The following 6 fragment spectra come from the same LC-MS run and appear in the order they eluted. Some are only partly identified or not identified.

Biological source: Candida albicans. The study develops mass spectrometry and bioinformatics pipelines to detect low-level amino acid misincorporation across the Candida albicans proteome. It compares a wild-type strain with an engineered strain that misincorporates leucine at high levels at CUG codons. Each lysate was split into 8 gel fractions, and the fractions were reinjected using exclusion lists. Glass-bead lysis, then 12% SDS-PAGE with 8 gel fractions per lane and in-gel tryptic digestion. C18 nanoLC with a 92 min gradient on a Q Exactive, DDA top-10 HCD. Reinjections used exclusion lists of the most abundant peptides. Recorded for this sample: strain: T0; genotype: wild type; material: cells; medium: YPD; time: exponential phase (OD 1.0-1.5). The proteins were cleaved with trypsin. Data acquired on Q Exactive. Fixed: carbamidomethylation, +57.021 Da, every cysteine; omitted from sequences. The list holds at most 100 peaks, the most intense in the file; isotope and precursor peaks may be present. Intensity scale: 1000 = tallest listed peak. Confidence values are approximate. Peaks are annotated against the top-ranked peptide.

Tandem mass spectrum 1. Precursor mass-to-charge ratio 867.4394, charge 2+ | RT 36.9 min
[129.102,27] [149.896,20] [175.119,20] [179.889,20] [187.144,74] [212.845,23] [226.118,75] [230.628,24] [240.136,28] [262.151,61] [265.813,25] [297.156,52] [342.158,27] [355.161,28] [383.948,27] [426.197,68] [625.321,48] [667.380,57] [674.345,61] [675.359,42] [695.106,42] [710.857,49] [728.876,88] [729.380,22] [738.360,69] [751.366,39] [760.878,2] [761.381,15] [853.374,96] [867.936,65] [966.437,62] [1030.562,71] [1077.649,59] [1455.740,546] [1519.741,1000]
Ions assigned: y1 (175.12), y2 (262.15), y7 (853.37), y13 (1519.74), y6-CH4SO (674.35), y13-CH4SO (1455.74), y13-H2O++ (751.37), a2 (187.14), int PQ (226.12), int PQA (297.16), int PQAE (426.20), int PQAEKL (667.38)
Proposed peptide: TIPQAEKLDSM(+15.99)LESR [90%]

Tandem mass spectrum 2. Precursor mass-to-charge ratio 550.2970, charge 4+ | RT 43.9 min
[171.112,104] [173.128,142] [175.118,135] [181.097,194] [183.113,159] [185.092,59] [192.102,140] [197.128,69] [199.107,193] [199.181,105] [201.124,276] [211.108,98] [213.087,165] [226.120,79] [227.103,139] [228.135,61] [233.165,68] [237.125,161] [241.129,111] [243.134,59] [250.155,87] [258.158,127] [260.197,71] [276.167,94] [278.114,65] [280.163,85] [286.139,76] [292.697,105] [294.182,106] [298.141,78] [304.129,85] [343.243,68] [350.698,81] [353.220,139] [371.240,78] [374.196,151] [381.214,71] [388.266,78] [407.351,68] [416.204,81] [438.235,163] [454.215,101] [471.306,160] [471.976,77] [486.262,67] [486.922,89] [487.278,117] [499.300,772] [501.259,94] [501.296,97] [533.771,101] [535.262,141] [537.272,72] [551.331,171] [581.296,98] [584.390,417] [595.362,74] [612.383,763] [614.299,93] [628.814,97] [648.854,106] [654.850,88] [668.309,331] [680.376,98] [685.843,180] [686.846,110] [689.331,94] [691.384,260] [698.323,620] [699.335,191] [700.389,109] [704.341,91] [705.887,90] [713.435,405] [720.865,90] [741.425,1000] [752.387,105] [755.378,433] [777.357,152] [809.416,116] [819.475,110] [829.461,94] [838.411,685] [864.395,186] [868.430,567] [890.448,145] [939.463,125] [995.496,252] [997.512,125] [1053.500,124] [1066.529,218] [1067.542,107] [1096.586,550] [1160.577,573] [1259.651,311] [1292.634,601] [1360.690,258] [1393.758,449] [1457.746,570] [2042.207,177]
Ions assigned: y2 (294.18), y3 (381.21), y4 (438.24), y5++ (276.17), y7 (755.38), y9 (997.51), y10 (1160.58), y11 (1259.65), y12 (1360.69), y13 (1457.75), b2 (258.16), b3 (371.24), b4 (499.30), b4++ (250.16), b5 (612.38), b6 (741.43), y4-NH3++ (211.11), y8-CH4SO (819.48), y10-CH4SO (1096.59), y13-CH4SO (1393.76), y13-NH3++ (720.87), b2-NH3 (241.13), b5-NH3 (595.36), a3 (343.24), a4 (471.31), a5 (584.39), a6 (713.44)
Proposed peptide: TRIQLEPTVYNKGM(+15.99)LGSFK [99%]

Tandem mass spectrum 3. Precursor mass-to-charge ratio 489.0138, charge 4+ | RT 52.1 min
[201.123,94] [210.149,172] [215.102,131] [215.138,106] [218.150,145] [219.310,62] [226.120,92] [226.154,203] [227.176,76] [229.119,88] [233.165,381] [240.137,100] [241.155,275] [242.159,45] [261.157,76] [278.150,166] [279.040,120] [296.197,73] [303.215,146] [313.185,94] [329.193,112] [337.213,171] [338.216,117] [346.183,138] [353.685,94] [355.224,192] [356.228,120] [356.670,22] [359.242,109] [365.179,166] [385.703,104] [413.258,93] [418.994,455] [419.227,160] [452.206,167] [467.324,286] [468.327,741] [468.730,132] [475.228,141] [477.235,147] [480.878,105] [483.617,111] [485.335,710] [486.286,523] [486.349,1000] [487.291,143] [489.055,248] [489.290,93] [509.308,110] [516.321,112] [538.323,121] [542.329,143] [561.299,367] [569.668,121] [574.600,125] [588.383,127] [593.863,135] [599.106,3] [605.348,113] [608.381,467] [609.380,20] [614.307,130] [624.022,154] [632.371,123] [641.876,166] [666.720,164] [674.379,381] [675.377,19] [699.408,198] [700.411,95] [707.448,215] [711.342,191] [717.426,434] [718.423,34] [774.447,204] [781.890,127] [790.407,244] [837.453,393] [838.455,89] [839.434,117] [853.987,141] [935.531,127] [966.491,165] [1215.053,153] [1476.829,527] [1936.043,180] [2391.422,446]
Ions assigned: y2 (303.22), y4 (561.30), y5 (674.38), y6 (837.45), y6++ (419.23), y7 (966.49), y12++ (790.41), b2 (261.16), y7-NH3++ (475.23), y12-NH3++ (781.89), a2 (233.17), y5 isotope (675.38), y6 isotope (838.46)
Proposed peptide: LFLKEDQLEYLEEKR [99%]

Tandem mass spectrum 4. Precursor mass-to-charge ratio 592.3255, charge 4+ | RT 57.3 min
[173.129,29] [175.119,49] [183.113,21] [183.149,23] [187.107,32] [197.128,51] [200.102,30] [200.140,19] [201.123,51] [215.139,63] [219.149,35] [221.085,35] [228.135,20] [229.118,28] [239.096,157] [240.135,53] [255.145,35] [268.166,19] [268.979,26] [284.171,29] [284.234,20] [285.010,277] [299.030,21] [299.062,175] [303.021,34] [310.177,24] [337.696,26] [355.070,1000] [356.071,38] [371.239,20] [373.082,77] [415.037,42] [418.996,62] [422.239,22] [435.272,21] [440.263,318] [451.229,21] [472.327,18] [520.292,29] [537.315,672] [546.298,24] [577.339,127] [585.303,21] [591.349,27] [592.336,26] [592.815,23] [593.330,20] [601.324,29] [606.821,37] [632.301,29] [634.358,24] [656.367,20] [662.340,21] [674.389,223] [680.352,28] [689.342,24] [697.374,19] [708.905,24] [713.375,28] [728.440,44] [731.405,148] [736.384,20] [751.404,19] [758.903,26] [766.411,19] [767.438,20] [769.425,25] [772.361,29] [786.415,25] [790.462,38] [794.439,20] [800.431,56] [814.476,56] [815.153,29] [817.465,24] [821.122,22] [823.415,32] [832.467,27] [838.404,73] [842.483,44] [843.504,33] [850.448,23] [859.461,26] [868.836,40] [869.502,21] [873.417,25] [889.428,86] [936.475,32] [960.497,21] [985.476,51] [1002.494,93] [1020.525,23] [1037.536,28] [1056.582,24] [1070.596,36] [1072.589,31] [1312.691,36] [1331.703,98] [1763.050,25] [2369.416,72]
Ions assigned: y1 (175.12), y4 (440.26), y5 (537.32), y8 (794.44), y12++ (656.37), b2 (200.10), b7 (772.36), b21+++ (731.41), y2-NH3 (255.15), y5-NH3 (520.29), b10-H2O (1037.54), b12-H2O (1312.69), b16-NH3++ (850.45), int GIP (268.17)
Proposed peptide: AQTKDNNLLGKFELSGIPPAPR [90%]

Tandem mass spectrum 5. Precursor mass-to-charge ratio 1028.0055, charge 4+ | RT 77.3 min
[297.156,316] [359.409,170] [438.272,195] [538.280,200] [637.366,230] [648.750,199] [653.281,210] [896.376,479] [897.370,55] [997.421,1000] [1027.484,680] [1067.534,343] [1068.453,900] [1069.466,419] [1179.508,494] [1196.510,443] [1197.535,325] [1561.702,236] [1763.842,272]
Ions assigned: y5 (653.28), y7 (896.38), y8 (997.42), y9 (1068.45), y10 (1196.51), b3 (297.16), b6 (637.37), y10-NH3 (1179.51), int PAVGL (438.27), y9 isotope (1069.47)
Proposed peptide: PAQLQVNTDYFTLNNGNKIPAVGLGTWQATNEDEAYR [60%]

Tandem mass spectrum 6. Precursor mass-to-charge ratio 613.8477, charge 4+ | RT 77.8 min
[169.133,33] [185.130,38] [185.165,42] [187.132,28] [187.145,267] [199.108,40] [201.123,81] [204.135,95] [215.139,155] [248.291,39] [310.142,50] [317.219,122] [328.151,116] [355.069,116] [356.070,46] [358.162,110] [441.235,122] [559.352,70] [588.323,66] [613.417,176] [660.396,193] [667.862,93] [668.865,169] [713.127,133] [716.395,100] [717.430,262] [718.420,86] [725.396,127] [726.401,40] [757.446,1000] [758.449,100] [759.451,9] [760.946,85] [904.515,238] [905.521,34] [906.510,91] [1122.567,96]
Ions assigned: y2 (204.14), y3 (317.22), y5 (559.35), y6 (660.40), y7 (757.45), y8 (904.52), b2 (215.14), b12++ (668.87), b13++ (725.40), y16-H2O++ (906.51), b13-H2O++ (716.40), a2 (187.15), int PT (199.11), int PTE-H2O (310.14), int PTE (328.15), int LED (358.16), int PTEI (441.24), y7 isotope (758.45), y7 2nd isotope (759.45), y8 isotope (905.52)
Proposed peptide: TLTAVHDKILEDLVFPTEIIGK [90%]